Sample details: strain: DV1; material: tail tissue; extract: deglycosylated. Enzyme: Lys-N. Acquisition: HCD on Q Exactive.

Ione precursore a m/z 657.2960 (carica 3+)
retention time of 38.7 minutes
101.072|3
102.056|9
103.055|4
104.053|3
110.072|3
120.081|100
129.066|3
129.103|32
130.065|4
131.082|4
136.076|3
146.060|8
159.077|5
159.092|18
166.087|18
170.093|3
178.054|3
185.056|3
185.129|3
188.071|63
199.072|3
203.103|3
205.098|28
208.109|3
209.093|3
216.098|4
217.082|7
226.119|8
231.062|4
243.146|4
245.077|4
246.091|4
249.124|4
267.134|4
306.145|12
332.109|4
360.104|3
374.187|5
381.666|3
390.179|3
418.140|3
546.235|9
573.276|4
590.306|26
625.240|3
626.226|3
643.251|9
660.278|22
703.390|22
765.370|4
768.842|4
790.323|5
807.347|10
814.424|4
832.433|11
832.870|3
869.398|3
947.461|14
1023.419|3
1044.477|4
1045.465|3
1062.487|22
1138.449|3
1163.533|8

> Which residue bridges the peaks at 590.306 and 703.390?
Taking the difference yields 113.084, in agreement with leucine or isoleucine (L/I), residue mass 113.084.

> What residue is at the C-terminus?
That is tryptophan (W).

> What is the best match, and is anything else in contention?
- KNMGDNFTDDEIRQTW, high, 99%

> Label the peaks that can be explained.
101.072 -> imm(Q), 102.056 -> imm(E), 104.053 -> imm(M), 120.081 -> imm(F), 159.092 -> imm(W), 199.072 -> internal TD-H2O, 205.098 -> y1, 217.082 -> internal TD, 226.119 -> b2-NH3, 231.062 -> internal DD, 243.146 -> b2, 245.077 -> internal DE, 246.091 -> internal NM, 249.124 -> internal FT, 306.145 -> y2, 332.109 -> internal TDD, 360.104 -> internal DDE, 374.187 -> b3, 418.140 -> internal NMGD, 546.235 -> b5, 573.276 -> y4-NH3, 590.306 -> y4, 625.240 -> b11-H2O^2, 643.251 -> b6-NH3, 660.278 -> b6, 703.390 -> y5, 768.842 -> b13^2, 790.323 -> b7-NH3, 807.347 -> b7, 814.424 -> y6-H2O, 832.433 -> y6, 832.870 -> b14^2, 947.461 -> y7, 1023.419 -> b9, 1044.477 -> y8-H2O, 1045.465 -> y8-NH3, 1062.487 -> y8, 1138.449 -> b10, 1163.533 -> y9

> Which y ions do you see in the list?
y1, y2, y4, y5, y6, y7, y8 and y9.

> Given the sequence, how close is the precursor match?
Since the calculated m/z is 657.2951, the error works out to +1.3 ppm.